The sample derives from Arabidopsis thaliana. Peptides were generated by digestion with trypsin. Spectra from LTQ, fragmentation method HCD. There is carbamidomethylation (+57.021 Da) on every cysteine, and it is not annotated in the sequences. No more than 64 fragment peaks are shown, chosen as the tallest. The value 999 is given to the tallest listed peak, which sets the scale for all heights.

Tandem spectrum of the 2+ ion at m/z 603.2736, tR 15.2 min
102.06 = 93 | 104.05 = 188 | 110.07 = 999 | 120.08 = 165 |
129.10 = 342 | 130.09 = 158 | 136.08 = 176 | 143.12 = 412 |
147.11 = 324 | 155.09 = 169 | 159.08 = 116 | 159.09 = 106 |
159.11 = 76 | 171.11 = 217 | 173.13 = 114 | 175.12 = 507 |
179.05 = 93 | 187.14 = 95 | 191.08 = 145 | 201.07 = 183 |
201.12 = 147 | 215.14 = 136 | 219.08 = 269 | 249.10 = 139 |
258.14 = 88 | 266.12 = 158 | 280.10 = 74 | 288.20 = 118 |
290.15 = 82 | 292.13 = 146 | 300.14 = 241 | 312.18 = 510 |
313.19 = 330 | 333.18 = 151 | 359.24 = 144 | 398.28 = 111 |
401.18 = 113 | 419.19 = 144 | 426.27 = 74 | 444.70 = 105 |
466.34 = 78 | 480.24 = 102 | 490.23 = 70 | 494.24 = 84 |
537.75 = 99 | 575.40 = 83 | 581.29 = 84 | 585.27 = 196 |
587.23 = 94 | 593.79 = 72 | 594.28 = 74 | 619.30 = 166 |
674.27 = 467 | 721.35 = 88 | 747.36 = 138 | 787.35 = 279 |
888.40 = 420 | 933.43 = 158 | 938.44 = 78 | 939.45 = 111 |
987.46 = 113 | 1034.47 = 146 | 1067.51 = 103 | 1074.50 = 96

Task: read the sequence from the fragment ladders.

With m/z 603.2736 and charge 2+, the precursor has a neutral mass of 1204.533 Da.

In the y series, reading runs from the C-terminus and begins at water plus a proton (19.018):
y1 175.12: +156.10 = R
y2 312.18: +137.06 = H
y4 587.23: +275.05 = a gap that could be C(+57.02) + D
y5 674.27: +87.04 = S
y6 787.35: +113.08 = L/I
y7 888.40: +101.05 = T
y8 987.46: +99.06 = V
y9 1074.50: +87.04 = S
Last y -> MH+ (whole peptide): 131.04 = M

In the b series, reading runs from the N-terminus and begins at a proton (1.007):
b2 219.08: +218.07 = a gap that could be A + M(+15.99), or M + S
b4 419.19: +200.11 = a gap that could be L/I + S, or T + V

That gives MSVTLS(275.05 Da)HR; these steps do not settle the rest. L = Leu or Ile.

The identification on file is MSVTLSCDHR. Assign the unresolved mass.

- C[Carbamidomethyl]D: calculated 275.058, observed 275.05
The peptide's calculated mass is 1204.533 Da.

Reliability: 99%
Assignments: 110.07 [imm(H)]; 312.18 [y2]; 175.12 [y1]; 674.27 [y5]; 888.40 [y7]; 787.35 [y6]; 219.08 [b2]; 300.14 [b3-18]; 104.05 [imm(M)]; 201.07 [b2-18]; 201.12 [internal VT]; 191.08 [a2]; 419.19 [b4]; 215.14 [internal TL]; 173.13 [internal VT-28]; 401.18 [b4-18]; 987.46 [y8]; 444.70 [y7^2]; 537.75 [y9^2]; 1074.50 [y9]; 187.14 [internal TL-28]; 587.23 [y4]; 494.24 [y8^2]